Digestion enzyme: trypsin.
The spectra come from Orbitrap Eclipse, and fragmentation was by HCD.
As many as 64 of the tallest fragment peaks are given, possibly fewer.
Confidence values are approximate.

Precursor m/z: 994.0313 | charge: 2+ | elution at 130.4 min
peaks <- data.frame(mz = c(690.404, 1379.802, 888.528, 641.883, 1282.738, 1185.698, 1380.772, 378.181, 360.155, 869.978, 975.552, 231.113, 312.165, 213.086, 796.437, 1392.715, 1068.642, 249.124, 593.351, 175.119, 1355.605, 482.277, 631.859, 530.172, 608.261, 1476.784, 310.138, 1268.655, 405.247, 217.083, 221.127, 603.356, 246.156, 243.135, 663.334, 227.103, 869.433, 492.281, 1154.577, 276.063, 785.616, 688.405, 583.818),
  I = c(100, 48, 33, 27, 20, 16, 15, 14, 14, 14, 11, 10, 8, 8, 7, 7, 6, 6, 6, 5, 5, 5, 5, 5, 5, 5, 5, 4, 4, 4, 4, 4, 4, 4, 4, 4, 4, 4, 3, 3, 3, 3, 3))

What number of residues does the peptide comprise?
19 residues in total.

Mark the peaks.
  312.165 y3 +HGV
  482.277 y5 +GL
  888.528 y9
  975.552 y10 +S
  1185.698 y12 +PL
  593.351 y12(2+)
  1282.738 y13 +P
  641.883 y13(2+)
  1379.802 y14 +P
  690.404 y14(2+)
  796.437 y16(2+) +PD
  869.978 y17(2+) +F
  249.124 b2 +FT
  608.261 b5 +FPD
  1392.715 b13
  231.113 b2-H2O
  378.181 b3-H2O
  221.127 a2
  213.086 int(PD)
  310.138 int(PDP)
  360.155 int(FPD)
  405.247 int(PPPL)
  492.281 int(PPPLS)

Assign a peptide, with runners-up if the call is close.
FTFPDPPPLSPPVLGLHGV (99%)

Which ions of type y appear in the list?
y3, y5, y9, y10, y12, y13, y14, y16 and y17.

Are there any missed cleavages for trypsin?
None present.